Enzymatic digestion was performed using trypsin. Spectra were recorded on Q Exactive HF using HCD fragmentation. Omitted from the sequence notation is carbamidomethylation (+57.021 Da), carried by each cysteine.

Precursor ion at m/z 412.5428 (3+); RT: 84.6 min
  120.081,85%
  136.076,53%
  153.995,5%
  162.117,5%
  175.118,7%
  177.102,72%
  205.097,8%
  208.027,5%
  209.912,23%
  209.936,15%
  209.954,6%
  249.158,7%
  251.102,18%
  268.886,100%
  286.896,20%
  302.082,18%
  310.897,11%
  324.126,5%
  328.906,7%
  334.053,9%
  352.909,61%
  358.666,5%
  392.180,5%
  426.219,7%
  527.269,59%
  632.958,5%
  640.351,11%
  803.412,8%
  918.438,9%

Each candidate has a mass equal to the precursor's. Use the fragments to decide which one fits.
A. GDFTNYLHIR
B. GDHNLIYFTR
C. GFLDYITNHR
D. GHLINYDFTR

Candidate C: GFLDYITNHR. Tally of matched b and y ions: 1 for A, 1 for B, 7 for C and 1 for D.

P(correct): 99%
Marked peaks:
mz,ion
120.081,immonium F
177.102,a2
527.269,y4
136.076,immonium Y
640.351,y5
918.438,y7
803.412,y6
205.097,b2
426.219,y3
175.118,y1
392.180,int(LDY)